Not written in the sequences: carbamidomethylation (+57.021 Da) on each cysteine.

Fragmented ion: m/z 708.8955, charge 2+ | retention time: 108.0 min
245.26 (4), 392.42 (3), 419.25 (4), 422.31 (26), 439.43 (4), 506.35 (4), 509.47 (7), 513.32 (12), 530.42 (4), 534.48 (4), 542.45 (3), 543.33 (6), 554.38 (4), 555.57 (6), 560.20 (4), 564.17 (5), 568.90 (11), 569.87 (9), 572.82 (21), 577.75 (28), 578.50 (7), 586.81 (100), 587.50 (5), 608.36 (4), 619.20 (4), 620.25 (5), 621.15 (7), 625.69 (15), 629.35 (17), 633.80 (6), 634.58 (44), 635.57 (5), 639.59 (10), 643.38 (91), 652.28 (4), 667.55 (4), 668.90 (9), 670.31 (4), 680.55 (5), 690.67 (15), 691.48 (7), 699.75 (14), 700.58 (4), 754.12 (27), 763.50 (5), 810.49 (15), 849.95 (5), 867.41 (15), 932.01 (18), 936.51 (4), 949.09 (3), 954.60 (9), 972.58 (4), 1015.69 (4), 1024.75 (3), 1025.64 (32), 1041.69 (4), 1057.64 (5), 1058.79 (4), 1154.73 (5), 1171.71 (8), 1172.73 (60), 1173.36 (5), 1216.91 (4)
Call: SISTNK[Label:13C(6)15N(2)]DLSAFIL, very high, 99%
Chemical formula: C57[13C]6H105N13[15N]2O21
Theoretical neutral mass: 1415.7751 Da
Share of listed intensity explained: 51%
Backbone bonds with an ion: 7 of 12
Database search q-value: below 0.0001
Peak labels:
586.81	b11++
643.38	b12++
1172.73	b11
634.58	b12-H2O++
1025.64	b10
867.41	b8
699.75	precursor-H2O++
513.32	b10++
639.59	b6
954.60	b9
1154.73	b11-H2O
1216.91	y11
936.51	b9-H2O
245.26	y2
392.42	y3

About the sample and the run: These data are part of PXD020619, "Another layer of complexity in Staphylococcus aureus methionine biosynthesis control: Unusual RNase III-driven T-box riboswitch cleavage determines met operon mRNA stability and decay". The sample is from Staphylococcus aureus subsp. aureus str. Newman. Enzymatic digestion was performed using trypsin. Ions fragmented via CID. Fragment tolerance: 0.5 m/z.